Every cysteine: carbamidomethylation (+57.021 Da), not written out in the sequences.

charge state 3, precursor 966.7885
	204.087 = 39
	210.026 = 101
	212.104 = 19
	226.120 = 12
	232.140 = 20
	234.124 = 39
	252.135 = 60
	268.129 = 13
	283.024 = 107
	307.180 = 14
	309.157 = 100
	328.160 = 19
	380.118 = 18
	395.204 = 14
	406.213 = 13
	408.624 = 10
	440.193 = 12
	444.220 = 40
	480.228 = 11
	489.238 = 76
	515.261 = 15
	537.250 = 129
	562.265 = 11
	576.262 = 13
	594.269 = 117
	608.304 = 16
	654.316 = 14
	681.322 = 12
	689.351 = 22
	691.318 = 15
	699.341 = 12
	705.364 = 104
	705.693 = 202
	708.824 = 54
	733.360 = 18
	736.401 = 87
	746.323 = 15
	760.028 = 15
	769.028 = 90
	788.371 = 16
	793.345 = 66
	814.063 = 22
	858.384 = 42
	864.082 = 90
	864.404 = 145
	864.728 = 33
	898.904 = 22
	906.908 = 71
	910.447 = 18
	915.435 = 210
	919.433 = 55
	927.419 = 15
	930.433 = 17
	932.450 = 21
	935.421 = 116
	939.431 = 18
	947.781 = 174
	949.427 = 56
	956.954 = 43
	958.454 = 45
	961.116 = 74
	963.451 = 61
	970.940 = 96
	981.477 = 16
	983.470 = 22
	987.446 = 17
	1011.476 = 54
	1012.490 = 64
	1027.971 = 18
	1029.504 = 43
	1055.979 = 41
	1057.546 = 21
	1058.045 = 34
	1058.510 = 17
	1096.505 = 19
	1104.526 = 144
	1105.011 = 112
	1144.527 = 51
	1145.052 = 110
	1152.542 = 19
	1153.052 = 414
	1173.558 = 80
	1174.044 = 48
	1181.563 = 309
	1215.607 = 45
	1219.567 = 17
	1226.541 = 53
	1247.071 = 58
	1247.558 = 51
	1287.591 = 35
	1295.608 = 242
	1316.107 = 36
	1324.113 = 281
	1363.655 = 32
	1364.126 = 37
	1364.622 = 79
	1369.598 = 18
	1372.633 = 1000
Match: GPPGPMGPPGLAGPP[Oxidation]GESGREGAP[Oxidation]GAEGSP[Oxidation]GR 70%
Interpreted peaks:
232.140	y2+ +GR
489.238	y5+ +GSP[Oxidation]
930.433	y10+
987.446	y11+ +G
708.824	y15++
858.384	y18++ +P[Oxidation]GE
906.908	y19++ +P
935.421	y20++ +G
970.940	y21++ +A
1055.979	y23++ +GL
1104.526	y24++ +P
1153.052	y25++ +P
1181.563	y26++ +G
1247.071	y27++ +M
1295.608	y28++ +P
1324.113	y29++ +G
1372.633	y30++ +P
915.435	y30+++
947.781	y31+++ +P
252.135	b3+ +GPP
309.157	b4+ +G
406.213	b5+ +P
537.250	b6+ +M
594.269	b7+ +G
691.318	b8+ +P
788.371	b9+ +P
1029.504	b12+ +GLA
328.160	y3-NH3+
793.345	y17-NH3++
1144.527	y25-NH3++
1363.655	y30-H2O++
1364.126	y30-NH3++
234.124	b3-H2O+
576.262	b7-H2O+
1011.476	b23-H2O++
1096.505	b25-H2O++
961.116	prec-NH3+++
226.120	internal-AGP
268.129	internal-GPP[Oxidation]
440.193	internal-PGPMG
480.228	internal-PPGPM
1364.622	y30-NH3++ iso1

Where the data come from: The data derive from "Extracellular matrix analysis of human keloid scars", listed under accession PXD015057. The sample analysed here came from Homo sapiens. Protease: trypsin. Data acquired on Q Exactive.